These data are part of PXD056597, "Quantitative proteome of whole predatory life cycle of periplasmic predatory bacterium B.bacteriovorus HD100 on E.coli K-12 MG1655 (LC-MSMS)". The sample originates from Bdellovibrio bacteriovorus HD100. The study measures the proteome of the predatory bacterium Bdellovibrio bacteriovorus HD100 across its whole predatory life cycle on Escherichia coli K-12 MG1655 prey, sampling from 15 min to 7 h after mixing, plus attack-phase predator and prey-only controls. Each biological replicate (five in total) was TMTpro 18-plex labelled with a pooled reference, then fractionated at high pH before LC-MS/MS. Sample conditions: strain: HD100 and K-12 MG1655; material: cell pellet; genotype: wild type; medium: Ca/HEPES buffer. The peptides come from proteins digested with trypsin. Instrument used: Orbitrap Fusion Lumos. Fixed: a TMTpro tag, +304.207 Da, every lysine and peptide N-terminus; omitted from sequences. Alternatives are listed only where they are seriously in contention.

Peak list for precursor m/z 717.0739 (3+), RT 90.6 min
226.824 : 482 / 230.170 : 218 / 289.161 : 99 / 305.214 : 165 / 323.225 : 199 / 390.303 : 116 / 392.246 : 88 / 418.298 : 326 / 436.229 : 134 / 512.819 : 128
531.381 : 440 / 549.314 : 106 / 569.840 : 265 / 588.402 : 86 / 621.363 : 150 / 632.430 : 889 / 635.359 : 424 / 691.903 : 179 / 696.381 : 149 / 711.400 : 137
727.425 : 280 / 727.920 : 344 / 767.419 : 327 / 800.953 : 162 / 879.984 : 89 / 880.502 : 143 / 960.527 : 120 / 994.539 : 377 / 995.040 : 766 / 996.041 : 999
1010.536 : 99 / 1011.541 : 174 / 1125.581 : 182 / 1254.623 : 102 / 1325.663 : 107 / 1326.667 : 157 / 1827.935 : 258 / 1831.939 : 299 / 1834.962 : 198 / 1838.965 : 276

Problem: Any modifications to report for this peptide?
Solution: Negative.

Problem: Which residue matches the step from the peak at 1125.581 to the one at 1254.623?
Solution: With a residue mass of 129.043, glutamate (E) matches the gap of 129.042.

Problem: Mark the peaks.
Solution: y3 (289.161) | tag ion (305.214) | b1 (392.246) | y4 (436.229) | b4^2 (512.819) | y5 (549.314) | b5^2 (569.840) | b6^2 (635.359) | b7^2 (691.903) | y6 (696.381) | precursor-NH3^3 (711.400) | b8^2 (727.425) | y7 (767.419) | b9^2 (800.953) | y8 (880.502) | y9 (1011.541) | y10 (1125.581) | y11 (1254.623) | y12 (1325.663) | y12 13C (1326.667)

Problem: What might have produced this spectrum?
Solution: SKAENMIAFLFGGR (0.99)

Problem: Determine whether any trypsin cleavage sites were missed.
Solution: After K2; 1 in total.